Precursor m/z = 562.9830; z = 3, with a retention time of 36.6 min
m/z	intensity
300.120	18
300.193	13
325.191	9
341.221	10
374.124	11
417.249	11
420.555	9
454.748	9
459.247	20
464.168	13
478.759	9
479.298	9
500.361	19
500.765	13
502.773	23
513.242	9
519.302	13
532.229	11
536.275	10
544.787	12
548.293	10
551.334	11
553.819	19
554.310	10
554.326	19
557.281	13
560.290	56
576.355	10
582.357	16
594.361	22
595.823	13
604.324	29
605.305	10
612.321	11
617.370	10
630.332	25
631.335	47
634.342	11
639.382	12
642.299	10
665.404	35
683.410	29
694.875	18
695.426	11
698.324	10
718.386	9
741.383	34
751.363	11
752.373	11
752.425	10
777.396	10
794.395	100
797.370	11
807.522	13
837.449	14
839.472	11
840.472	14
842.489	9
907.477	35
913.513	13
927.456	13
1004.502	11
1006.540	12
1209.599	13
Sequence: SVIKPGTPLYATHFR [almost certain, 99%]
Modifications: none | Elemental formula: C79H123N21O20 | Mass error: +1.1 ppm | Intensity explained: 38% | Bonds covered: 9 of 14 | Residues whose order the peaks leave open: S1-I3, P5-G6, H13-R15
Annotated peaks: 300.193 (b3), 459.247 (y3), 502.773 (y8^2), 544.787 (y9-NH3^2), 560.290 (y4), 582.357 (b6), 630.332 (y11^2), 631.335 (y5), 665.404 (b7-H2O), 683.410 (b7), 794.395 (y6), 907.477 (y7)

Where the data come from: The material is from Adineta vaga. Recorded for this sample: material: whole animal soluble protein extract. Digest: trypsin. Recorded on timsTOF Pro.